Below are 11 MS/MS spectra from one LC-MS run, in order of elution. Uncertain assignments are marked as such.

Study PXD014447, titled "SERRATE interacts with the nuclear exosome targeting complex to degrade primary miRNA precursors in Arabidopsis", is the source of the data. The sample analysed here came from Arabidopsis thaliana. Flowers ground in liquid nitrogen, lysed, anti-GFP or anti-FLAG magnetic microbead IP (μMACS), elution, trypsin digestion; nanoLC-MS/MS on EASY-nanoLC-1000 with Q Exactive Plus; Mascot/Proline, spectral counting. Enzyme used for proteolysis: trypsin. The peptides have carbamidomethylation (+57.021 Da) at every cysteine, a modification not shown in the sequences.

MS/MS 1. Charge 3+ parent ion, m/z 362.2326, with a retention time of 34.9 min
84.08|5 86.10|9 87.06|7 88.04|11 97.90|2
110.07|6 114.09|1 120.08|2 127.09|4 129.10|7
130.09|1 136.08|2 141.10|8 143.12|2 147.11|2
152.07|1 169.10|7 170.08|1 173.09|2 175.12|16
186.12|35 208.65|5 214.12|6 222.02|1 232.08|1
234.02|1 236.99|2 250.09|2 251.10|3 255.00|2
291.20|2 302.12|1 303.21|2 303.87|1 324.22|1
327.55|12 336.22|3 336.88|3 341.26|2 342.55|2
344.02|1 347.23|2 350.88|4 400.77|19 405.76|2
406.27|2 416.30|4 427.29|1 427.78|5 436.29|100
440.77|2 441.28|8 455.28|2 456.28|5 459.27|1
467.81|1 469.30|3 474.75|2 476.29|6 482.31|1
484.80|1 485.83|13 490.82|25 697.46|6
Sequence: NVAVK[Trimethyl]DLKR
Estimated confidence: very likely, 85%
Formula: C48H89N15O13; Explained intensity: 62%; Cleavages seen: 6 of 8; Measured neutral mass: 1083.676 Da
Peak assignments: Imm-K-NH3 (84.08); Imm-L/I (86.10); a1 (87.06); Imm-D (88.04); y1 (175.12); a2 (186.12); y3++ (208.65); b2 (214.12); y7+++ (291.20); y2 (303.21); y8+++ (324.22); int(AVK[Trimethyl]) (341.26); y6++ (400.77); y3 (416.30); y7-H2O++ (427.29); y7-NH3++ (427.78); y7++ (436.29); int(AVK[Trimethyl]D) (456.28); y8++ (485.83)

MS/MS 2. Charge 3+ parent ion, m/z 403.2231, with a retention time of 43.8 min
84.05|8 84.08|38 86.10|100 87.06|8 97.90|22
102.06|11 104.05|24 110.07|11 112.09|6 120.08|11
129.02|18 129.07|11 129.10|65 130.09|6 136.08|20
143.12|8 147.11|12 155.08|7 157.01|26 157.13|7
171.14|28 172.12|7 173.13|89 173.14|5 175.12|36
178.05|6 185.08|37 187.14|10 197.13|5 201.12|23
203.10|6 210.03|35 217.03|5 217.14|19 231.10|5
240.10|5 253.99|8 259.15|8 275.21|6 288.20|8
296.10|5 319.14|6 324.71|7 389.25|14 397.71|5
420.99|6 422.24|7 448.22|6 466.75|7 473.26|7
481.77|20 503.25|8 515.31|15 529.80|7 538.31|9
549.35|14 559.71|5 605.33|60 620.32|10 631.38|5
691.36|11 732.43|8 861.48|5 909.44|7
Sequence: MLTETNKTLR with an M+1 precursor
Estimated confidence: near certain, 99%
Formula: C50H91N15O17S; Explained intensity: 32%; Cleavages seen: 8 of 9; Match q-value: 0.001; Measured neutral mass: 1206.647 Da (M+1 peak)
Peak assignments: Imm-E-H2O (84.05); Imm-K-NH3 (84.08); Imm-L/I (86.10); Imm-N (87.06); Imm-E (102.06); Imm-M (104.05); Imm-R-NH3 (112.09); y1 (175.12); a2 (217.14); y2 (288.20); y3 (389.25); y7-H2O++ (422.24); y8-NH3++ (473.26); y8++ (481.77); y9++ (538.31); y5 (631.38); y6 (732.43); y7 (861.48)

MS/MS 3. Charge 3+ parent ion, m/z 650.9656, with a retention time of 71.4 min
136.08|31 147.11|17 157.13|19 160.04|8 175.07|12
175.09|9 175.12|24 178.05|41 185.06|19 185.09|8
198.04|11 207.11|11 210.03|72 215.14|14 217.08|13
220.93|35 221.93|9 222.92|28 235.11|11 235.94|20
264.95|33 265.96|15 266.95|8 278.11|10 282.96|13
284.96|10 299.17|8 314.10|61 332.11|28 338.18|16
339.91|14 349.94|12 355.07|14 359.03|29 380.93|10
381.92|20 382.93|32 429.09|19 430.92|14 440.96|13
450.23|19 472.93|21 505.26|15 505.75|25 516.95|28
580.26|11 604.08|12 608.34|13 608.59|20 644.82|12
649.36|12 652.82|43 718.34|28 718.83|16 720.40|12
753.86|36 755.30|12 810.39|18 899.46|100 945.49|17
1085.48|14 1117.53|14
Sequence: DSEIAMGGYQPH[Oxidation]HLSHR
Estimated confidence: long shot, 30%
Runners-up: DSEIAMGGYQP[Oxidation]HHLSHR - long shot, 10%
Measured neutral mass: 1949.875 Da
Peak assignments (first sequence): Imm-Y (136.08); a2 (175.07); y1 (175.12); b2-H2O (185.06); int(GGY) (278.11); b3-H2O (314.10); b3 (332.11); int(HLS) (338.18); y7++ (450.23); y8-H2O++ (505.26); y8-NH3++ (505.75); y5 (649.36); y11++ (652.82); y12++ (718.34); y13++ (753.86); y7 (899.46)

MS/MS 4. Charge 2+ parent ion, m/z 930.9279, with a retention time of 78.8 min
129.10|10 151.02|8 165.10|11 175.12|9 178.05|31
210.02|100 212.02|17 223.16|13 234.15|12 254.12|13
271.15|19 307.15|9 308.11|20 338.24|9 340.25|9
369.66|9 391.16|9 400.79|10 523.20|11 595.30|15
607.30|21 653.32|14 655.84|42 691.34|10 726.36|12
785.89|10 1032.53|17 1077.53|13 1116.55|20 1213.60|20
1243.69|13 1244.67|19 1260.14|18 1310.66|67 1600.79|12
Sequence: FCN[Deamidated]GAPPPAVNDGTLDSK
Estimated confidence: very likely, 85%
Formula: C79H121N21O29S; Explained intensity: 32%; Cleavages seen: 5 of 17; Measured neutral mass: 1859.841 Da
Peak assignments: y1-H2O (129.10); y2 (234.15); b2 (308.11); y12++ (607.30); y13++ (655.84); y11 (1116.55); y12 (1213.60); y13 (1310.66)

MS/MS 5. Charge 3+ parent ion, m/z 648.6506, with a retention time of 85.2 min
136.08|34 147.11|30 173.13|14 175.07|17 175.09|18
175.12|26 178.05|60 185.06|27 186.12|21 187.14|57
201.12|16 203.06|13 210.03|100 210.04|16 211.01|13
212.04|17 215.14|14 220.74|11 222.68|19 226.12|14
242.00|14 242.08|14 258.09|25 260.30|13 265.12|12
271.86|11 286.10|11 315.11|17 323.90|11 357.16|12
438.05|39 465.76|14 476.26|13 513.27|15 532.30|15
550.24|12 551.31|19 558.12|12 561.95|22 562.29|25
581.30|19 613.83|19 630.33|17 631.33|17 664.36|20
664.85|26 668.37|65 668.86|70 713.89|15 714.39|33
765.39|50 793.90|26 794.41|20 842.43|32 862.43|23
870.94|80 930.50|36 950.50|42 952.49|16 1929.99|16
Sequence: DSGPCVTYIGKGGSGNFVK with an M+1 precursor
Estimated confidence: near certain, 99%
Formula: C84H131N23O28S; Explained intensity: 38%; Cleavages seen: 10 of 18; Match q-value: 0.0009; Measured neutral mass: 1942.930 Da (M+1 peak)
Peak assignments: Imm-Y (136.08); y1 (147.11); a2 (175.07); b2-H2O (185.06); b2 (203.06); b3-H2O (242.08); int(GPC) (315.11); int(PCV) (357.16); y11++ (532.30); y16+++ (561.95); y12++ (613.83); y13++ (664.36); y13++ isotope (664.85); y14++ (713.89); y14++ isotope (714.39); y8 (765.39); y15++ (793.90); y16++ (842.43); y17-NH3++ (862.43); y17++ (870.94); y10 (950.50)

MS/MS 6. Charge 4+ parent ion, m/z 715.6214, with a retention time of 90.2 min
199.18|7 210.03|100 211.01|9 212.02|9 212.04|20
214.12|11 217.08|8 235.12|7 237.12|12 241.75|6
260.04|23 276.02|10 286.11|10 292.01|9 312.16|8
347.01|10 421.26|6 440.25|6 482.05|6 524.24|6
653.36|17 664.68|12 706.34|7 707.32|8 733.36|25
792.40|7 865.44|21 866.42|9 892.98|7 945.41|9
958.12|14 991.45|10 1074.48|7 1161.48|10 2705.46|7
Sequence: NVKPVDPDPHGQKLIQVEEPMAEASK with an M+3 precursor
Estimated confidence: toss-up, 60%
Measured neutral mass: 2858.456 Da (M+3 peak)
Peak assignments: b2 (214.12); int(PVD) (312.16); b4-H2O (421.26); b6 (653.36); y18+++ (664.68); y7 (733.36); b8 (865.44); y9 (991.45)

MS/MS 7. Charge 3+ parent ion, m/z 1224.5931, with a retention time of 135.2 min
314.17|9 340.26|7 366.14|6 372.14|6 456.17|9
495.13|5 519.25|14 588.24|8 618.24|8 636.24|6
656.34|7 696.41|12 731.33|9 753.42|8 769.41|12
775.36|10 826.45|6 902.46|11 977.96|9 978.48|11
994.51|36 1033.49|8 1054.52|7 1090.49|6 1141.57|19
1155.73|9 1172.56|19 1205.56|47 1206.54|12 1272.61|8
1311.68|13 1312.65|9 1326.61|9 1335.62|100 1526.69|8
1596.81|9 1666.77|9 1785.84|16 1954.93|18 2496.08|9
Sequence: IIIFDENGVPYPDDQPCTGEVGLFPQHLGATDR with an M+1 precursor
Estimated confidence: very likely, 85%
Formula: C163H244N42O53S; Explained intensity: 59%; Cleavages seen: 10 of 32; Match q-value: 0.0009; Measured neutral mass: 3670.757 Da (M+1 peak)
Peak assignments: b3 (340.26); int(PDDQ) (456.17); y5 (519.25); y12++ (656.34); b8 (902.46); y18++ (977.96); y9 (994.51); y19-NH3++ (1033.49); y10 (1141.57); y22++ (1205.56); y12 (1311.68); y24-H2O++ (1326.61); y24++ (1335.62); y28-NH3++ (1526.69); y15 (1596.81); y18 (1954.93)

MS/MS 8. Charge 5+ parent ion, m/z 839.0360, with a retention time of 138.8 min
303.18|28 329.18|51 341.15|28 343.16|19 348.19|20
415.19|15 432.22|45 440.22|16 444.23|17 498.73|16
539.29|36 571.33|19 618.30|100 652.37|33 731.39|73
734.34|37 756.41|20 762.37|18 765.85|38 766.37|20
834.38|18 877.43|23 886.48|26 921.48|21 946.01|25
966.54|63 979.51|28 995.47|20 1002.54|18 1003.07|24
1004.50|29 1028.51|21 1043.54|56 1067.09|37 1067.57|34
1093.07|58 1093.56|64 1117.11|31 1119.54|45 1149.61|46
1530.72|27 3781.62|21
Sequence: AYIPVDQVINGEEVDQWVEILDNDRNPIQGGSKIHVK with an M+3 precursor
Estimated confidence: toss-up, 55%
Measured neutral mass: 4190.144 Da (M+3 peak)
Peak assignments: b3 (348.19); b8 (886.48); y17++ (946.01); y18++ (1002.54); y19++ (1067.09)

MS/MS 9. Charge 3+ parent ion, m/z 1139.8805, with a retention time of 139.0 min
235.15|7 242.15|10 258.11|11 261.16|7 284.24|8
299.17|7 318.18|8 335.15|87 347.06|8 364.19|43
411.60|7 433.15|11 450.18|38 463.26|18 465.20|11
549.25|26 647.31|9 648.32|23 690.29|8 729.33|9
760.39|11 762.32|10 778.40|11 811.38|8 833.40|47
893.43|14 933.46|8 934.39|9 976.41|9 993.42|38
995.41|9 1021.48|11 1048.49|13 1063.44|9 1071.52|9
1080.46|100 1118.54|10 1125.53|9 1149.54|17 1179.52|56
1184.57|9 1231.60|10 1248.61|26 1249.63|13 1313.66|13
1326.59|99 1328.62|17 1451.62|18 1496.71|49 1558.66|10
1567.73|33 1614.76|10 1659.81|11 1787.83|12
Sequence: TVYVSDLDQQVTEEQLAGLFVSCGQVVDCR with an M+2 precursor
Estimated confidence: near certain, 98%
Formula: C145H231N39O52S2; Explained intensity: 78%; Cleavages seen: 18 of 29; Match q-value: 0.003; Measured neutral mass: 3416.620 Da (M+2 peak)
Peak assignments: int(QL) (242.15); int(EQ) (258.11); int(LF) (261.16); int(GLF) (318.18); y2 (335.15); b3 (364.19); y3-NH3 (433.15); y3 (450.18); b4 (463.26); int(YVSD) (465.20); y4 (549.25); b6-H2O (647.31); y5 (648.32); b7-H2O (760.39); b7 (778.40); y7 (833.40); b8 (893.43); y8-NH3 (976.41); y8 (993.42); b9 (1021.48); y9-NH3 (1063.44); y9 (1080.46); y20-NH3++ (1125.53); b10 (1149.54); y10 (1179.52); b11-NH3 (1231.60); b11 (1248.61); y11 (1326.59); y13 (1496.71); y14 (1567.73)

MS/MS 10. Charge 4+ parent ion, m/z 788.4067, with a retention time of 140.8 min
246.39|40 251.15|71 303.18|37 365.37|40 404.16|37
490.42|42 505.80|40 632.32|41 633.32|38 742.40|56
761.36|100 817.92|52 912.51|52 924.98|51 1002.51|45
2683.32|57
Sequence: LHPVKDMNIQDTEIVDLVSQIEEVEQK with an M+1 precursor
Estimated confidence: toss-up, 60%
Measured neutral mass: 3149.598 Da (M+1 peak)
Peak assignments: b2 (251.15); y5 (632.32); y6 (761.36); b14++ (817.92); b16++ (924.98); y8 (1002.51)

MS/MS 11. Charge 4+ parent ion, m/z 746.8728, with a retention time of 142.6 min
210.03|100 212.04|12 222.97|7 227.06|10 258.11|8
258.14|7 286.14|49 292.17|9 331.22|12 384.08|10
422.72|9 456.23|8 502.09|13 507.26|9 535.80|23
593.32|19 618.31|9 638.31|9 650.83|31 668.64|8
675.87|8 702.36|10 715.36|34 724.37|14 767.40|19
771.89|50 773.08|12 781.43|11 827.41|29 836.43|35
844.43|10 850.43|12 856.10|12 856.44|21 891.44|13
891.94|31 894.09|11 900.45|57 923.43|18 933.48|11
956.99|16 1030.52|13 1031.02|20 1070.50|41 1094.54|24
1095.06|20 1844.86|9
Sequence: DGLMSYKQFIQELEDDILPSEAERR with an M+2 precursor
Estimated confidence: near certain, 99%
Formula: C129H204N34O45S; Explained intensity: 61%; Cleavages seen: 13 of 24; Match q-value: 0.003; Measured neutral mass: 2983.462 Da (M+2 peak)
Peak assignments: int(QE) (258.11); a3 (258.14); b3 (286.14); int(YK) (292.17); y2 (331.22); y7++ (422.72); int(SYKQ) (507.26); y9++ (535.80); y10++ (593.32); y11++ (650.83); y12++ (715.36); y13++ (771.89); y7-NH3 (827.41); y7 (844.43); y21+++ (856.10); y21+++ isotope (856.44); y15-H2O++ (891.44); y15-NH3++ (891.94); y15++ (900.45); b8 (923.43); y16++ (956.99); y17++ (1030.52); y17++ isotope (1031.02); b9 (1070.50); y18++ (1094.54)